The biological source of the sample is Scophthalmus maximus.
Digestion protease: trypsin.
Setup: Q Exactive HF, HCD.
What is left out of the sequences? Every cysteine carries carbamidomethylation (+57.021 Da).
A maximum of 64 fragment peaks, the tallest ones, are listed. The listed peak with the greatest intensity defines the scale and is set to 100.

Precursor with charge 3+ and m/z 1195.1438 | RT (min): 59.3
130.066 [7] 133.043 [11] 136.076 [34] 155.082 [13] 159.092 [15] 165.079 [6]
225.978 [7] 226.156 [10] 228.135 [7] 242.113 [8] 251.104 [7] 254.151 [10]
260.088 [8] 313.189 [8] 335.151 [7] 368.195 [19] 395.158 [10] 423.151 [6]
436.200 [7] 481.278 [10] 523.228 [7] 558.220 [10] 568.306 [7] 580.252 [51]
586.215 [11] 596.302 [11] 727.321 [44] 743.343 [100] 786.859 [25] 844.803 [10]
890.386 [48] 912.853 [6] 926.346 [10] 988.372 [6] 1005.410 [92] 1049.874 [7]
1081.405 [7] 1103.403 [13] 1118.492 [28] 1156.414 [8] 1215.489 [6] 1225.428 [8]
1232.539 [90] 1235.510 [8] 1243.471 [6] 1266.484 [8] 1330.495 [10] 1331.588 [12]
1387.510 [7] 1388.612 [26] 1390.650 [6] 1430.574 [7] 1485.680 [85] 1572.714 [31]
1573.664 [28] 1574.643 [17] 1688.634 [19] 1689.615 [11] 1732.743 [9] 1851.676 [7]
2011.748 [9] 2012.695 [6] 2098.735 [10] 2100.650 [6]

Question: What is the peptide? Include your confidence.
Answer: GSDYYWCHSSSGWDYCSPGVNIDYFGSTCR
Posterior probability: 99%
Other possibilities: -

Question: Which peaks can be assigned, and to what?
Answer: 133.043 Imm-C(cam); 136.076 Imm-Y; 155.082 internal PG; 159.092 Imm-W; 228.135 internal NI; 242.113 internal SPG; 254.151 internal PGV; 260.088 b3; 335.151 y2; 368.195 internal PGVN; 395.158 a4; 423.151 b4; 436.200 y3; 481.278 internal PGVNI; 523.228 y4; 558.220 a5; 580.252 y5; 586.215 b5; 596.302 internal PGVNID; 727.321 y6; 743.343 y13^2; 786.859 y14^2; 844.803 b14^2; 890.386 y7; 926.346 b15^2; 988.372 y8-NH3; 1005.410 y8; 1049.874 b17^2; 1118.492 y9; 1156.414 b9; 1225.428 b10-H2O; 1232.539 y10; 1330.495 b11; 1331.588 y11; 1387.510 b12; 1388.612 y12; 1485.680 y13; 1572.714 y14; 1688.634 b14; 1732.743 y15; 1851.676 b15; 2098.735 b17